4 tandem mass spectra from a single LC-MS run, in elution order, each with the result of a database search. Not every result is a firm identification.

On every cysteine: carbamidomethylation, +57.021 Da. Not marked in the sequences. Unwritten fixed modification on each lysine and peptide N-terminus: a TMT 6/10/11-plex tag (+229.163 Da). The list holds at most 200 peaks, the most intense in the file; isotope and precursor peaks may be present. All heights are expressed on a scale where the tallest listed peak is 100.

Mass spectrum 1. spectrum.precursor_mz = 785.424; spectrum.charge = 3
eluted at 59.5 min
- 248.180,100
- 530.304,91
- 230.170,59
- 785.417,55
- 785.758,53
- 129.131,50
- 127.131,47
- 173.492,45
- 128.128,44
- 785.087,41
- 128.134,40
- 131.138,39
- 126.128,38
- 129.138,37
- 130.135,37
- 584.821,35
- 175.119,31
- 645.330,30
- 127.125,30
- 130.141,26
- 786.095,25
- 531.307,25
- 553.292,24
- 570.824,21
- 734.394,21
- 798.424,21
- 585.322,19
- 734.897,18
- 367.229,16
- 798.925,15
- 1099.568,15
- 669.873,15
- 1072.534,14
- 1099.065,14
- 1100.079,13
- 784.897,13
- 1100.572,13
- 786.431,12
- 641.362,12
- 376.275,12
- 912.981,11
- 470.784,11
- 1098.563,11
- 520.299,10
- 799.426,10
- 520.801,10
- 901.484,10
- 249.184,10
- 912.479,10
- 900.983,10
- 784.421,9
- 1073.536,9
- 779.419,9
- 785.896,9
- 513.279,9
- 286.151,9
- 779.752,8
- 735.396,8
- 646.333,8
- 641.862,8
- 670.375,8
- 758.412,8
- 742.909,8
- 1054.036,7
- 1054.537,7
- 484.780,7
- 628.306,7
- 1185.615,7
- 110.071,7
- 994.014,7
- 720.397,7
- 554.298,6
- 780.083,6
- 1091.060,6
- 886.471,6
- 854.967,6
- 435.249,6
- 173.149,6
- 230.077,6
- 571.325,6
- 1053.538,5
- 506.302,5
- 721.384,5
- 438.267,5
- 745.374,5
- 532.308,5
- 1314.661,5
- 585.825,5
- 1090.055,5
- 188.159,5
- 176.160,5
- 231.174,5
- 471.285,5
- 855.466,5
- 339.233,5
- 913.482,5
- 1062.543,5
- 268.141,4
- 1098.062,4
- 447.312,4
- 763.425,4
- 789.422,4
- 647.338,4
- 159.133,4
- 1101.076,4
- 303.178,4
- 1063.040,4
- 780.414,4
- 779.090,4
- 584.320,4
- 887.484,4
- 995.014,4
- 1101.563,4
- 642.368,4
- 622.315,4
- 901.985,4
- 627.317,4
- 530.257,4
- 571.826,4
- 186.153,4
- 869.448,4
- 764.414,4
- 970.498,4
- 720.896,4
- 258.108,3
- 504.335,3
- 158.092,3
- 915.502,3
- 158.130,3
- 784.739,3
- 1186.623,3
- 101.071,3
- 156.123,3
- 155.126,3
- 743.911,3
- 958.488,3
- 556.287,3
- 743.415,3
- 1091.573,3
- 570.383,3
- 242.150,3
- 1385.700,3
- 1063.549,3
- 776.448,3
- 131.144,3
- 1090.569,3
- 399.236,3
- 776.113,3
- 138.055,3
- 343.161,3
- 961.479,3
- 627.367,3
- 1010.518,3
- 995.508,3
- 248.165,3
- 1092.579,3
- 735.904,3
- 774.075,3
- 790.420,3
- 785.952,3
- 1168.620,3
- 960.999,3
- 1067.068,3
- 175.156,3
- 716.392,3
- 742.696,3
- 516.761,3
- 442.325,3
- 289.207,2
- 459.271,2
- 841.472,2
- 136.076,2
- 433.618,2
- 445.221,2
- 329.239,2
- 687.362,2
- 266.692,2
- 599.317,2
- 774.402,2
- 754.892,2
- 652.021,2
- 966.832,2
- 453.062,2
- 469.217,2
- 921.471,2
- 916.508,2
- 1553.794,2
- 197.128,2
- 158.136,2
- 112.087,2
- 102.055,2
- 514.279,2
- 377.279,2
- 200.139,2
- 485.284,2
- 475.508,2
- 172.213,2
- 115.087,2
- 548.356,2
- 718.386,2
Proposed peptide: no reliable match

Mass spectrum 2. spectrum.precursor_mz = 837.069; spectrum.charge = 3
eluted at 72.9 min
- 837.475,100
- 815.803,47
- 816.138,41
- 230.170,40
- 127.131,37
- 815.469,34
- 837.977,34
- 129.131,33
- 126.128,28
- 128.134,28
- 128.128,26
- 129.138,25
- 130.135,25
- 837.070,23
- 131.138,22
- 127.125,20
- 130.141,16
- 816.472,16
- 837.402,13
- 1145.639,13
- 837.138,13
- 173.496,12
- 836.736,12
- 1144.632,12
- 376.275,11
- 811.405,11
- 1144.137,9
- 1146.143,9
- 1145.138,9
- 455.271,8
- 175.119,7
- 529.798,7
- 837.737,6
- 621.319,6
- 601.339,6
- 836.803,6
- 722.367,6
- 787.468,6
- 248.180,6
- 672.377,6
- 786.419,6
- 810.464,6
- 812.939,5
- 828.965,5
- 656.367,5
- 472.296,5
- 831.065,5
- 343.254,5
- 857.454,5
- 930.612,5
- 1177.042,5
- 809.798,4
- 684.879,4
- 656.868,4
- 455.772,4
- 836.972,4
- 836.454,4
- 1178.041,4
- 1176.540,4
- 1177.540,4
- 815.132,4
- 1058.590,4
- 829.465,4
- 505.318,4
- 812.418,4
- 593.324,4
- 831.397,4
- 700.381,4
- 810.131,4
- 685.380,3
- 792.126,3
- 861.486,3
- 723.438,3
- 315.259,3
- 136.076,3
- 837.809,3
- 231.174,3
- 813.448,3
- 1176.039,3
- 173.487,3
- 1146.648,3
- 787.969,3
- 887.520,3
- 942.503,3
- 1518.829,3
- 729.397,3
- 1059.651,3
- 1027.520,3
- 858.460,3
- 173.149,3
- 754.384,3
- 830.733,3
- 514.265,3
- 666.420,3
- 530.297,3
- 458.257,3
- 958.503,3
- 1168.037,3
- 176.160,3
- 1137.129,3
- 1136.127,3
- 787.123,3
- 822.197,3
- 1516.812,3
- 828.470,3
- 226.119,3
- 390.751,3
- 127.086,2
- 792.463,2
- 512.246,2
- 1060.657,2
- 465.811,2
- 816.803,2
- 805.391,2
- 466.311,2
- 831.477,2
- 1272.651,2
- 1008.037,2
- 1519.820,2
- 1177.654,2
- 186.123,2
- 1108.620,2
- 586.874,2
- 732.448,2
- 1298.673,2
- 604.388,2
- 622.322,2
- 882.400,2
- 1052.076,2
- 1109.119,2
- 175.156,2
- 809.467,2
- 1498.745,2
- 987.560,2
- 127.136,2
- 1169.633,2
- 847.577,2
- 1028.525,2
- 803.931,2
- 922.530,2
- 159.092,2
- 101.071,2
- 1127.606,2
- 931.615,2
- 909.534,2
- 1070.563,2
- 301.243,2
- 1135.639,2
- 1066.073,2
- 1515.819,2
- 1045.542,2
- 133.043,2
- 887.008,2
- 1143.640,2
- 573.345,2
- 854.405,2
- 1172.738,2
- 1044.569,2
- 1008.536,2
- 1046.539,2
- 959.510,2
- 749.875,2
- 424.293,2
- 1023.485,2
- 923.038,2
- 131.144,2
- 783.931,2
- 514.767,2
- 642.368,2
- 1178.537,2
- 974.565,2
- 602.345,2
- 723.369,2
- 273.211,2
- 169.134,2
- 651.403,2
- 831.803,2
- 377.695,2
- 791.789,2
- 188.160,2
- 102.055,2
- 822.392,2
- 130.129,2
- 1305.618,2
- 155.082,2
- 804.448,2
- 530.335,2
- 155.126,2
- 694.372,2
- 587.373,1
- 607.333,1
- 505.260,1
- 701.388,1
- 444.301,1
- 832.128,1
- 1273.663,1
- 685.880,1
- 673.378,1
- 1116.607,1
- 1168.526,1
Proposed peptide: GGGGYTCQSGSGWDEFTKR via the M+1 peak
Chance of being right: 85%
Next best: none of these (prob. 15%)
Theoretical neutral mass: 2507.1905 Da
Order not shown by the fragments: G1-G4, S9-D14, F16-K18
Assignments:
- y1 +R, 175.119
- y4++ +FTK, 390.751
- y5 +E, 909.534
- y5++, 455.271
- y11, 1498.745
- y11++, 749.875
- b4, 458.257
- b5 +Y, 621.319
- b6 +T, 722.367
- b7 +C, 882.400
- y12-NH3++, 805.391
- a5, 593.324
- a6, 694.372
- a7, 854.405
- prec-H2O+++, 830.733
- prec-NH3+++, 831.065
- prec+++, 836.736
- Imm-Q, 101.071
- Imm-E, 102.055
- Imm-C(cam), 133.043
- Imm-Y, 136.076
- Imm-W, 159.092
- intact tag, 230.170
- reporter, 126.128
- reporter, 127.125
- reporter, 127.131
- reporter, 127.136
- reporter, 128.128
- reporter, 128.134
- reporter, 129.131
- reporter, 129.138
- reporter, 130.129
- reporter, 130.135
- reporter, 130.141
- reporter, 131.138
- reporter, 131.144
- intact tag isotope, 231.174
- y5++ isotope, 455.772
- b5 isotope, 622.322
- b6 isotope, 723.369
- prec-NH3+++ isotope, 831.397
- prec+++ isotope, 837.070
- prec+++ 2nd isotope, 837.402
- prec+++ 3rd isotope, 837.737

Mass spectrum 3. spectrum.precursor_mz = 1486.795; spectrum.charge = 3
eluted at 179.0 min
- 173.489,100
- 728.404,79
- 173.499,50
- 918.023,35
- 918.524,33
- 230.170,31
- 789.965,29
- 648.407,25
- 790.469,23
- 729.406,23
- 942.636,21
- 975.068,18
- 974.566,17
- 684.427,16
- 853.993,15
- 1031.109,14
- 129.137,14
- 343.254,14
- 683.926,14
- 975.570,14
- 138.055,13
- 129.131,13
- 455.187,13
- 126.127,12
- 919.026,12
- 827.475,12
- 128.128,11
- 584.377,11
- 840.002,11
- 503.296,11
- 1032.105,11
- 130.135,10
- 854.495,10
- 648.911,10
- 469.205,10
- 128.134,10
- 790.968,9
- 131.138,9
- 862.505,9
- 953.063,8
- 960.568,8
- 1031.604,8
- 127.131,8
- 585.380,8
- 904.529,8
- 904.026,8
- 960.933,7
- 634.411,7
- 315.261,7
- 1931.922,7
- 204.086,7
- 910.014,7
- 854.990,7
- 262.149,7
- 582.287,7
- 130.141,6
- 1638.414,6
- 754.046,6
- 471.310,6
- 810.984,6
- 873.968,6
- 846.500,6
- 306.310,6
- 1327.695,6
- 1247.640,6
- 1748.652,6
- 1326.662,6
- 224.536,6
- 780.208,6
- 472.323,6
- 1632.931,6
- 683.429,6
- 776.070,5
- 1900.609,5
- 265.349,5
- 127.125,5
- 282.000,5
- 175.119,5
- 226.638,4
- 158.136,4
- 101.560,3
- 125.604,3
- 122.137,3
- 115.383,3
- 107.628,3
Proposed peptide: LIEKPQQAPDQQLLPNQDLSSTVEGAGGQEVPGAGALSR via the M+1 peak
Chance of being right: 85%
Next best: none of these (prob. 15%)
Theoretical neutral mass: 4456.3604 Da
Order not shown by the fragments: I2-K4, P5-Q6, P9-D10, P15-E24, G25-E30, P32-A34, G35-L37
Assignments:
- y1 +R, 175.119
- y2 +S, 262.149
- y5 +GAL, 503.296
- y8 +PGA, 728.404
- y9 +V, 827.475
- y15, 1326.662
- b1 +L, 343.254
- b4 +IEK, 942.636
- b6++ +PQ, 584.377
- b7++ +Q, 648.407
- b8++ +A, 683.926
- b10++ +PD, 789.965
- b11++ +Q, 853.993
- b12++ +Q, 918.023
- b13++ +L, 974.566
- b14++ +L, 1031.109
- a1, 315.261
- internal PNQD, 455.187
- internal PDQQ, 469.205
- internal PDQQL, 582.287
- intact tag, 230.170
- reporter, 126.127
- reporter, 127.125
- reporter, 127.131
- reporter, 128.128
- reporter, 128.134
- reporter, 129.131
- reporter, 129.137
- reporter, 130.135
- reporter, 130.141
- reporter, 131.138
- b7++ isotope, 648.911
- b8++ isotope, 684.427
- y8 isotope, 729.406
- b10++ isotope, 790.469
- b10++ 2nd isotope, 790.968
- b11++ isotope, 854.495
- b11++ 2nd isotope, 854.990
- b12++ isotope, 918.524
- b12++ 2nd isotope, 919.026
- b13++ isotope, 975.068
- b13++ 2nd isotope, 975.570
- b14++ isotope, 1031.604
- b14++ 2nd isotope, 1032.105

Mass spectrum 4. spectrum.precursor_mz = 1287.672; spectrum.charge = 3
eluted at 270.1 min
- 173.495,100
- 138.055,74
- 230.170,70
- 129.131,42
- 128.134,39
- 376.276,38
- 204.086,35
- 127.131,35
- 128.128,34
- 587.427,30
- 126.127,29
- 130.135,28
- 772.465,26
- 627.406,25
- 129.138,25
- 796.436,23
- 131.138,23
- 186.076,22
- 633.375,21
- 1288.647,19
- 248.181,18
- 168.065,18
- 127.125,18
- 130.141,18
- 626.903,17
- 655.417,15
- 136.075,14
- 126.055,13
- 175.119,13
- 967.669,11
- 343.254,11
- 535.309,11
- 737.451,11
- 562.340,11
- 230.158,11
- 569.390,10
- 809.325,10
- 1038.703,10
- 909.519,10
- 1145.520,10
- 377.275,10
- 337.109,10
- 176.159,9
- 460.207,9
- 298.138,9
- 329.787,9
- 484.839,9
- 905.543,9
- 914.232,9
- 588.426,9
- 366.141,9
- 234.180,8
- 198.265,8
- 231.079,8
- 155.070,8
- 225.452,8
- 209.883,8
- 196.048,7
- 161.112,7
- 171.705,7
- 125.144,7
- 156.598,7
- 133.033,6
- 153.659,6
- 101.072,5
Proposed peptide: KPVIAAVN(+0.98)GYALGGGCELAMMCDIIYAGEK via the M+1 peak
Chance of being right: 90%
Theoretical neutral mass: 3859.0001 Da
Order not shown by the fragments: P2-A5, Y10-A11, L12-I24, G28-E29
Assignments:
- y1 +K, 376.276
- y3 +GE, 562.340
- y4 +A, 633.375
- y5 +Y, 796.436
- y6 +I, 909.519
- b1 +K, 587.427
- b5, 967.669
- b6 +A, 1038.703
- b7++ +V, 569.390
- b8++ +N(+0.98), 626.903
- b9++ +G, 655.417
- b11++ +YA, 772.465
- b15-H2O++, 905.543
- Imm-Y, 136.075
- intact tag, 230.170
- reporter, 126.127
- reporter, 127.125
- reporter, 127.131
- reporter, 128.128
- reporter, 128.134
- reporter, 129.131
- reporter, 129.138
- reporter, 130.135
- reporter, 130.141
- reporter, 131.138
- y1 isotope, 377.275
- b1 isotope, 588.426
- b8++ isotope, 627.406

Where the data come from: Sampled organism(s): Sus scrofa domesticus. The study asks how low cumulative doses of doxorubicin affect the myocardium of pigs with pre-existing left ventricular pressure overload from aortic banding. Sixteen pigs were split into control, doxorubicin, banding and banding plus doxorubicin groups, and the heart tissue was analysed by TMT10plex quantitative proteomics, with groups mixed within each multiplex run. Sample details: strain: Large White; material: myocardial tissue. For digestion, trypsin was used. Acquired on Orbitrap Fusion with HCD.